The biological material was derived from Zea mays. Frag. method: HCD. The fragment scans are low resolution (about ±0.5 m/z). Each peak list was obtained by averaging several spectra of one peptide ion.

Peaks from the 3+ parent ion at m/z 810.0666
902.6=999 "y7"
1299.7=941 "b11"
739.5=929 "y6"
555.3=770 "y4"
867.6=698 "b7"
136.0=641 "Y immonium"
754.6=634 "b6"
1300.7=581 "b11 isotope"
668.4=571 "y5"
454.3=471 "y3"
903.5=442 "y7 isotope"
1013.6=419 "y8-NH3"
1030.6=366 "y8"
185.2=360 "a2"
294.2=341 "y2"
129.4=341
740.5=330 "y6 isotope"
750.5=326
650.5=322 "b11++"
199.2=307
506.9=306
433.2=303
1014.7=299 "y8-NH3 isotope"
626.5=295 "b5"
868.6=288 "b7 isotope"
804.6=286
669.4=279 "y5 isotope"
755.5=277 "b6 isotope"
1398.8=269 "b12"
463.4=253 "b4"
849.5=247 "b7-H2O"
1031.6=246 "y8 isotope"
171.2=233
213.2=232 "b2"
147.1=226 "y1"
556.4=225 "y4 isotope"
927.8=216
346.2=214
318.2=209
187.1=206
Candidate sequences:
* LVLHYQISDDDVQYALTC(cam)FK, probability 0.99
Mods: carbamidomethylation on C18; Theoretical neutral mass: 2427.1780 Da; Bond coverage: 14 of 19